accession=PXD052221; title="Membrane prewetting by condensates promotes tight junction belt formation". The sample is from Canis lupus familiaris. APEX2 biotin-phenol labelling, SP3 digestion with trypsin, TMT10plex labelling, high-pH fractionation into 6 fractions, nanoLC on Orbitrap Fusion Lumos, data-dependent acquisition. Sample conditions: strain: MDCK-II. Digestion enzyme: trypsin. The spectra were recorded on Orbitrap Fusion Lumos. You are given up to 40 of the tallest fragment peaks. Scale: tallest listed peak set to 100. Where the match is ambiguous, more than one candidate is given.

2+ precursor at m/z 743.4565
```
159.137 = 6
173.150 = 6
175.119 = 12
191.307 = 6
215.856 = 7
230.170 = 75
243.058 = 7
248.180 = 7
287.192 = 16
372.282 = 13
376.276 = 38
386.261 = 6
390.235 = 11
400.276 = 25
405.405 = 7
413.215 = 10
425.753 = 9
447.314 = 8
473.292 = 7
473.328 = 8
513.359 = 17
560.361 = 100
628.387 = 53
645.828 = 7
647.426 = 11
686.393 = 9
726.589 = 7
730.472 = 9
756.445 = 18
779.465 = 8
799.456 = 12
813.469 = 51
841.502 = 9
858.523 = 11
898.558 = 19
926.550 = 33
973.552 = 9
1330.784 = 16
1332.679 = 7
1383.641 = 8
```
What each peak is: y3+ = 560.361; intact tag = 230.170; b4+ = 628.387; b6+ = 813.469; y1+ = 376.276; b7+ = 926.550; b2+ = 400.276; a7+ = 898.558; b5+ = 756.445; b3+ = 513.359; b1+ = 287.192; a2+ = 372.282; y6+ = 858.523; y7+ = 973.552; y5+ = 730.472; y6-NH3+ = 841.502
Candidate sequences:
1) [+229.1629]-GLLDQGIPSK[+229.1629] - 99%
Mods: a TMT 6/10/11-plex tag on the N-terminus and a TMT 6/10/11-plex tag on K10
Monoisotopic mass: 1484.8968 Da
Mass error: +1.1 ppm
Share of listed intensity explained: 71%
Cleavages seen: 8 of 9
Observed mass: 1484.898 Da